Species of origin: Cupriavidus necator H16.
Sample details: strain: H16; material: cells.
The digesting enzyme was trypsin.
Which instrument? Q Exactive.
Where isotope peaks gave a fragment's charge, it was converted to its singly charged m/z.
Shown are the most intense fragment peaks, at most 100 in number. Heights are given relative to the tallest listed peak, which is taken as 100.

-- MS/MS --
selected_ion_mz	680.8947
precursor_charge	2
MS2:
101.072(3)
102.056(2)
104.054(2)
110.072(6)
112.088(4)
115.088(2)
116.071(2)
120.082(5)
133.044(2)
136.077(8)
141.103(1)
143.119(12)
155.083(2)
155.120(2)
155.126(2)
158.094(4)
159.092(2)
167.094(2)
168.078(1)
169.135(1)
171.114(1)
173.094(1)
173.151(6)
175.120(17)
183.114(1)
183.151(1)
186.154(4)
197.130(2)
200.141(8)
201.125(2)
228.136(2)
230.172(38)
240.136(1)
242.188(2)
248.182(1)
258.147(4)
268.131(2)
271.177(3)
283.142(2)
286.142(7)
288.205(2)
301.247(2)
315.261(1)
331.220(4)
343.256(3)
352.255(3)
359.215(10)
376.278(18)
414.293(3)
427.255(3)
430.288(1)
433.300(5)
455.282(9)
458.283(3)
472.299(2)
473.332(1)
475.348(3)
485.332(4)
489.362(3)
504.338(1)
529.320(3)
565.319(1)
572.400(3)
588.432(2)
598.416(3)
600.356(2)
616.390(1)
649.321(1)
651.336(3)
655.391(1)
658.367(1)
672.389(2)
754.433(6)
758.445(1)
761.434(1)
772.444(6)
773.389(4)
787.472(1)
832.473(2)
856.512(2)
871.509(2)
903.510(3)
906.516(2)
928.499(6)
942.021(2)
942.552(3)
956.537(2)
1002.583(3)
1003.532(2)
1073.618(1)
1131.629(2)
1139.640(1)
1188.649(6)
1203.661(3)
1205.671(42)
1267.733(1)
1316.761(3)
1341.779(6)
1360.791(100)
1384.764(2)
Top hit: [+229.1629]-EVAAATVAMIR, 99%
Calculated monoisotopic mass: 1359.7747 Da
Precursor mass error: +0.1 ppm
Backbone bonds with an ion: 9 of 10
Taxon: Cupriavidus necator
Residues whose order the peaks leave open: A5-T6
Fragment ions: 102.06: immonium E, 104.05: immonium M, 112.09: immonium R-NH3, 158.09: y1-NH3, 175.12: y1, 230.17: cleaved tag, 271.18: y2-NH3, 288.21: y2, 331.22: a1, 359.22: b1, 430.29: a2, 458.28: b2, 529.32: b3, 600.36: b4, 672.39: parent-NH3^2, 754.43: b6-H2O, 761.43: y7, 772.44: b6, 832.47: y8, 871.51: b7, 903.51: y9, 942.55: b8, 1002.58: y10, 1360.79: parent